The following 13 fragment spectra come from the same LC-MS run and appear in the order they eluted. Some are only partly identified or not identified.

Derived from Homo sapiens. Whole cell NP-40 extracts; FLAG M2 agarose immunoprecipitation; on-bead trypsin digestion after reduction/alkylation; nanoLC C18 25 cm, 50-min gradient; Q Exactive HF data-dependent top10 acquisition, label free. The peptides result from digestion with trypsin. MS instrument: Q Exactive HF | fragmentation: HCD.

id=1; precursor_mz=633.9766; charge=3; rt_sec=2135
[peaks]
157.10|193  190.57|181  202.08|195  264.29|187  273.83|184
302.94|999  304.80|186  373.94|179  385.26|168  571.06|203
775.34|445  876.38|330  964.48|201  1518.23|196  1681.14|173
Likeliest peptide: VGSVGHKMNLTGNDQEGR isolated at M+1
Match probability: 60%
Assigned peaks: 775.34 y7; 876.38 y8 +T; 157.10 b2 +VG

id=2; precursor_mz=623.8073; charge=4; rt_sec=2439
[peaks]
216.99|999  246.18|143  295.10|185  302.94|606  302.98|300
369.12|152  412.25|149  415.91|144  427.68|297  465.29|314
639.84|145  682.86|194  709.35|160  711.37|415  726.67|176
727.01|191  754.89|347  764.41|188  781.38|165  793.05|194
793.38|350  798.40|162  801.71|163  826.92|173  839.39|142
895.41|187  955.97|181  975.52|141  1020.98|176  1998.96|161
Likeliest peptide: LSLHEEEGSSGSEQKQGEGFKVK isolated at M+2
Match probability: 90%
Calculated mass: 2489.2034 Da; Explained intensity: 30%; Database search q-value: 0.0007; Organism: Homo sapiens
Assigned peaks: 246.18 y2 +VK; 682.86 y12^2; 711.37 y13^2 +G; 754.89 y14^2 +S; 798.40 y15^2 +S; 826.92 y16^2 +G; 955.97 y18^2 +EE; 793.05 y22^3; 709.35 b6; 895.41 b8 +EG

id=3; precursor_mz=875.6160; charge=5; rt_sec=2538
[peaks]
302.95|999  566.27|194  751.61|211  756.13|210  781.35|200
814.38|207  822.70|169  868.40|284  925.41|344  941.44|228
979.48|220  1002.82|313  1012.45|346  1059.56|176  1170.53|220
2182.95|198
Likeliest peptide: QPPQPQQQQRPQQQQPHHPQTESVNSYSASGSTNPYMR isolated at M+2
Match probability: 55%
Assigned peaks: 566.27 y4; 781.35 y6 +TN; 868.40 y7 +S; 925.41 y8 +G; 1012.45 y9 +S; 1170.53 y11 +SA

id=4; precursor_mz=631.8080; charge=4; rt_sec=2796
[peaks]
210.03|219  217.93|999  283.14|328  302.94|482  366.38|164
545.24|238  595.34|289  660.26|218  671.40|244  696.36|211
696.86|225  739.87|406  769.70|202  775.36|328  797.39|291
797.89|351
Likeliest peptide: VVPGQFDDADSSDSENRDLKTVK isolated at M+2
Match probability: 60%
Assigned peaks: 595.34 y10^2; 696.36 y12^2 +SD; 739.87 y13^2 +S; 797.39 y14^2 +D; 775.36 y21^3; 283.14 int PGQ; 545.24 int PGQFD; 660.26 int PGQFDD; 797.89 y14^2 M+1

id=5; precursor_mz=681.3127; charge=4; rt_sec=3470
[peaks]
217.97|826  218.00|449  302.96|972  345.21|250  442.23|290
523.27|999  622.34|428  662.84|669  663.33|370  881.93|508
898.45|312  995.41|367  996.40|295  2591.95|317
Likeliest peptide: TKGYNSDDNLC[Carbamidomethyl]EPSLEFEVPNHR isolated at M+1
Match probability: 60%
Assigned peaks: 523.27 y4; 622.34 y5 +V; 898.45 y7 +FE; 662.84 y11^2; 442.23 y11^3; 995.41 b9

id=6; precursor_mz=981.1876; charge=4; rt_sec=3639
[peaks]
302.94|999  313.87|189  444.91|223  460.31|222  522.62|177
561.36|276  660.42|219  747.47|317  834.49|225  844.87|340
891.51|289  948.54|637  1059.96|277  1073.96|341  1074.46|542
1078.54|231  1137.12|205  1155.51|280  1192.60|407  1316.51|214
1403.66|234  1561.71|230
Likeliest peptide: LAESSKQDRENEEGDTGNWYSSDEDEGGSSVTSILK isolated at M+2
Match probability: 85%
Calculated mass: 3918.7151 Da; Explained intensity: 58%; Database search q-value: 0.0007; Organism: Homo sapiens
Assigned peaks: 460.31 y4; 561.36 y5 +T; 660.42 y6 +V; 747.47 y7 +S; 834.49 y8 +S; 891.51 y9 +G; 948.54 y10 +G; 1192.60 y12 +DE; 844.87 b15^2; 1073.96 b19^2; 1155.51 b20^2 +Y; 1074.46 b19^2 M+1

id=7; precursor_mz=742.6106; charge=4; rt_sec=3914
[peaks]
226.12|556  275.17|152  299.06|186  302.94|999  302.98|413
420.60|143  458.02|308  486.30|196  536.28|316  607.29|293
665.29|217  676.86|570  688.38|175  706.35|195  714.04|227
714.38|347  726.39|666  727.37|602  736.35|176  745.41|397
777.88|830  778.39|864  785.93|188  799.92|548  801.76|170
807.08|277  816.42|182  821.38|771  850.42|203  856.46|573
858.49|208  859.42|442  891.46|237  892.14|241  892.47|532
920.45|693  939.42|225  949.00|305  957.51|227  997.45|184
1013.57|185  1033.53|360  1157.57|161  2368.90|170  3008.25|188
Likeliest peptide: KLLMMAGIDDC[Carbamidomethyl]YTSARGC[Carbamidomethyl]TATLGNFAK isolated at M+2
Match probability: 90%
Calculated mass: 2964.3966 Da; Explained intensity: 28%; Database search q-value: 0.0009; Organism: Homo sapiens
Assigned peaks: 536.28 y5; 727.37 y14^2; 777.88 y15^2 +T; 859.42 y16^2 +Y; 939.42 y17^2 +C[Carbamidomethyl]; 486.30 b4; 688.38 b6 +MA; 745.41 b7 +G; 858.49 b8 +I; 850.42 y16-H2O^2; 778.39 y15^2 M+1

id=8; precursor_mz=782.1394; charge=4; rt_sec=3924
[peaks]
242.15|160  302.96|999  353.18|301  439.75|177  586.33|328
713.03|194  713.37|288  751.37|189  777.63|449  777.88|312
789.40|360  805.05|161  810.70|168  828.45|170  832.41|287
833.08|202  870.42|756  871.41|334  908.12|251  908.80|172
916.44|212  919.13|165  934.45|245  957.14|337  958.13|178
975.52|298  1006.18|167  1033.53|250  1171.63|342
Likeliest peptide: QIQVNISDFEGHSNPEGTPVFADRLPEK isolated at M+1
Match probability: 55%
Assigned peaks: 828.45 y7; 975.52 y8 +F; 1171.63 y10 +PV; 586.33 y10^2; 919.13 y25^3; 242.15 b2 +QI; 870.42 y16-NH3^2; 353.18 b3-NH3; 777.63 parent-NH3^4; 777.88 parent-NH3^4 M+1

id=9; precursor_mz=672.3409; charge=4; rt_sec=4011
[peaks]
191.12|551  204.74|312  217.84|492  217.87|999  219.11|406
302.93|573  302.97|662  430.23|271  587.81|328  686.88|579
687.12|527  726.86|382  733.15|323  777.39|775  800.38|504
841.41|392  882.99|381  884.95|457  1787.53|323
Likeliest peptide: FAASKDPTVSQTFMLDRVFNPEGK isolated at M+1
Match probability: 90%
Calculated mass: 2684.3268 Da; Explained intensity: 44%; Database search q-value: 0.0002; Organism: Homo sapiens
Assigned peaks: 430.23 y4; 587.81 y10^2; 726.86 y12^2 +FM; 777.39 y13^2 +T; 841.41 y14^2 +Q; 884.95 y15^2 +S; 219.11 b2 +FA; 800.38 b8-H2O; 191.12 a2

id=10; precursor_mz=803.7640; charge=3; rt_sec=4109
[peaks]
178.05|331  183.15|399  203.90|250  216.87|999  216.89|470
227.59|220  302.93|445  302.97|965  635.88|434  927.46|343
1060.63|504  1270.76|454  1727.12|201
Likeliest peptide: EQKEGAFSNFPISEETIKLLK isolated at M+1
Match probability: 60%
Assigned peaks: 1060.63 y9; 1270.76 y11 +PI; 635.88 y11^2

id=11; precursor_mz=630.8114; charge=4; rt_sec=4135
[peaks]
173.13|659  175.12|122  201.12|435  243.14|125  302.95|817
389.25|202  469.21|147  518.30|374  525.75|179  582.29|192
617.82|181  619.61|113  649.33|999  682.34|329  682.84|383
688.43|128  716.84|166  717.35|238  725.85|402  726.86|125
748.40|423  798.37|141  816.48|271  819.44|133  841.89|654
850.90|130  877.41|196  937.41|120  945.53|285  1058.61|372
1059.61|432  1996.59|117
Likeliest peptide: EREEQQHLLAESYSAVMELTR isolated at M+1
Match probability: 99%
Calculated mass: 2518.2122 Da; Explained intensity: 62%; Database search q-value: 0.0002; Organism: Homo sapiens
Assigned peaks: 175.12 y1 +R; 389.25 y3 +LT; 518.30 y4 +E; 649.33 y5 +M; 748.40 y6 +V; 819.44 y7 +A; 937.41 b7; 469.21 b7^2; 525.75 b8^2 +L; 582.29 b9^2 +L; 617.82 b10^2 +A; 682.34 b11^2 +E; 725.85 b12^2 +S; 850.90 b14^2 +YS; 726.86 y13-NH3^2; 716.84 b12-H2O^2; 798.37 b13-H2O^2; 841.89 b14-H2O^2; 877.41 b15-H2O^2; 243.14 int EL; 682.84 b11^2 M+1; 717.35 b12-H2O^2 M+1

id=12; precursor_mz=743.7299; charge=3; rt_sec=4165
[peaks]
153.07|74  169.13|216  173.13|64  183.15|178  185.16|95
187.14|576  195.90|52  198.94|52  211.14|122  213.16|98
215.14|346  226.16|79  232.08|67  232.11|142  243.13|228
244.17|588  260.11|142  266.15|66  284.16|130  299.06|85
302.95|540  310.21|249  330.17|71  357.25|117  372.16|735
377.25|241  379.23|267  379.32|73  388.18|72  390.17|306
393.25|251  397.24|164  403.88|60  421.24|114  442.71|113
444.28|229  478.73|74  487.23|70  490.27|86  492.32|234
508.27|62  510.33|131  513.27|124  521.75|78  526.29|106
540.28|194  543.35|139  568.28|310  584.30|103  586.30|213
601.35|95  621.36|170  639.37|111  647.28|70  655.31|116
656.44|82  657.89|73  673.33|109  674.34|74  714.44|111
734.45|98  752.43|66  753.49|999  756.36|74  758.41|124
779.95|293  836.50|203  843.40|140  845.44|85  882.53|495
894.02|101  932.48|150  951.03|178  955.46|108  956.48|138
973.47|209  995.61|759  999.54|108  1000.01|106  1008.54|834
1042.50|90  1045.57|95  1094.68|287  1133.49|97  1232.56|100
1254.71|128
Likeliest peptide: EIM[Oxidation]PVSTQAC[Carbamidomethyl]VIEPIVSIPK isolated at M+2
Match probability: 99%
Calculated mass: 2226.1640 Da; Explained intensity: 55%; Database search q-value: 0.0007; Organism: Homo sapiens
Assigned peaks: 244.17 y2 +PK; 357.25 y3 +I; 444.28 y4 +S; 543.35 y5 +V; 656.44 y6 +I; 753.49 y7 +P; 377.25 y7^2; 882.53 y8 +E; 995.61 y9 +I; 1094.68 y10 +V; 1254.71 y11 +C[Carbamidomethyl]; 243.13 b2 +EI; 390.17 b3 +M[Oxidation]; 586.30 b5 +PV; 673.33 b6 +S; 973.47 b9 +TQA; 1133.49 b10 +C[Carbamidomethyl]; 1232.56 b11 +V; 226.16 y2-H2O; 372.16 b3-H2O; 568.28 b5-H2O; 655.31 b6-H2O; 756.36 b7-H2O; 955.46 b9-H2O; 215.14 a2; 183.15 int PI-CO; 185.16 int VI-CO; 211.14 int PI; 213.16 int VI; 232.08 int AC[Carbamidomethyl]; 232.11 int C[Carbamidomethyl]V-CO; 260.11 int C[Carbamidomethyl]V; 266.15 int PVS-H2O; 284.16 int PVS; 310.21 int PIV; 388.18 int STQA; 397.24 int PIVS; 510.33 int PIVSI; 584.30 int PVSTQA

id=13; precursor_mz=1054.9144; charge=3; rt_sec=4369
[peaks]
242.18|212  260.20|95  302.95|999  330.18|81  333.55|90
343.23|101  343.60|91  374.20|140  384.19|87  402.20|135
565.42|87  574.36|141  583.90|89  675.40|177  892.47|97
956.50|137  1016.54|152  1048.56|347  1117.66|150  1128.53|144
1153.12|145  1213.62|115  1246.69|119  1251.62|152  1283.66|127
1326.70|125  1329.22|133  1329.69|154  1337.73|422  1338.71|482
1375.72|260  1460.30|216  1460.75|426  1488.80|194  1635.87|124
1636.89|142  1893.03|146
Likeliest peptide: IKTGSPGSEVVTLQQFLEESNKLTSVQIK isolated at M+2
Match probability: 90%
Calculated mass: 3159.7027 Da; Explained intensity: 42%; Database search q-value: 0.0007; Organism: Homo sapiens
Assigned peaks: 260.20 y2 +IK; 574.36 y5 +SVQ; 675.40 y6 +T; 1117.66 y10; 1246.69 y11 +E; 1375.72 y12 +E; 1488.80 y13 +L; 1635.87 y14 +F; 1016.54 y28^3; 242.18 b2 +IK; 343.23 b3 +T; 956.50 b10; 1337.73 b25^2; 1329.22 y24-NH3^2; 1048.56 parent-NH3^3; 330.18 int SNK; 374.20 int KTGS